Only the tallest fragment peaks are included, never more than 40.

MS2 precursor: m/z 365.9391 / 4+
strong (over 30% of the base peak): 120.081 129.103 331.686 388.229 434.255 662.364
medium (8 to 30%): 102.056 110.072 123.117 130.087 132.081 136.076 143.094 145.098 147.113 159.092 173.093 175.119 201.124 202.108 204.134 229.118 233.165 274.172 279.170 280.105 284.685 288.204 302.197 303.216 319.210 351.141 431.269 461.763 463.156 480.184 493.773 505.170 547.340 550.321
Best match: NSHAEFLDIMKR, probability 99%
Modifications: none | Elemental formula: C63H101N19O19S | Monoisotopic mass: 1459.7242 Da | Precursor error: +2.1 ppm | Bonds covered: 7 of 11 | Protein: Deoxyribonuclease TATDN1 (TATDN1, Q6P1N9) | Organism: Homo sapiens | Order not fixed by the main ion series: N1-E5
Identified fragments: 102.056 = imm E; 110.072 = imm H; 120.081 = imm F; 175.119 = y1+; 201.124 = internal LD-CO; 229.118 = internal LD; 274.172 = y4++; 303.216 = y2+; 331.686 = y5++; 388.229 = y6++; 434.255 = y3+; 461.763 = y7++; 547.340 = y4+; 662.364 = y5+

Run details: Derived from Homo sapiens. Experimental condition: material: glioblastoma cell line cells. Fragmentation used: HCD.